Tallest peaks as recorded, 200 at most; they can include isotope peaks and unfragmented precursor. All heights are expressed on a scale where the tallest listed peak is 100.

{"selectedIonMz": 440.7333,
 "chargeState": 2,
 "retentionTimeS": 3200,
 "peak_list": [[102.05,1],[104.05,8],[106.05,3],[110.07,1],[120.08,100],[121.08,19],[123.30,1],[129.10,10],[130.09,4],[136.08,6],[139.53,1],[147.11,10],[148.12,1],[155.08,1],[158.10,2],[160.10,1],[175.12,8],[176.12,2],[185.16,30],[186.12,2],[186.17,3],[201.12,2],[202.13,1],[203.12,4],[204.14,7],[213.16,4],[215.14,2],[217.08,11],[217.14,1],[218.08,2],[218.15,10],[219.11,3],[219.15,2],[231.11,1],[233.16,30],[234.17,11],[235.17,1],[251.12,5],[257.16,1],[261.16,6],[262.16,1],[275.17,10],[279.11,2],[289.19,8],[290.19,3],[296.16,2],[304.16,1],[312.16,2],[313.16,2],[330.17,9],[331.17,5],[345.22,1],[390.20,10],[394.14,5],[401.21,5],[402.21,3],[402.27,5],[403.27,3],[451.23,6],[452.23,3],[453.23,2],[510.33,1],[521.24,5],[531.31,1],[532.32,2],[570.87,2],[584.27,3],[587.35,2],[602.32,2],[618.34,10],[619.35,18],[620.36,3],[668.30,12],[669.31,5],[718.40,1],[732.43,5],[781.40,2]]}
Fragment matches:
- immonium F, 120.08
- a2, 185.16
- immonium F M+1, 121.08
- y6, 668.30
- y3, 275.17
- y1-H2O, 129.10
- y1, 147.11
- y4, 390.20
- immonium M, 104.05
- y2, 204.14
- int. FMD, 394.14
- y5, 521.24
- y6 M+1, 669.31
- y1-NH3, 130.09
- b2, 213.16
- a2 M+1, 186.17
- y7, 781.40
- y2-H2O, 186.12
- y3-H2O, 257.16
- y1 M+1, 148.12
Interpretation: VIFMDAGK
Reliability: almost certain
Molecular formula: C40H65N9O11S
Theoretical neutral mass: 879.4524 Da
Error: -0.4 ppm
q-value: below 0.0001
Taxon: Cupriavidus metallidurans
Order not shown by the fragments: none
Probable co-eluting peptide: FLSELAAK [z=2] - y2 218.15, b2 261.16, y3 289.19, y4 402.27, y5 531.31, y6 618.34

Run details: The sample was prepared from Cupriavidus metallidurans CH34. Conditions of this sample: medium: Tris-buffered mineral salt medium with sodium gluconate. Peptides were produced with trypsin as the protease. Data were collected with HCD fragmentation on Orbitrap Exploris 480.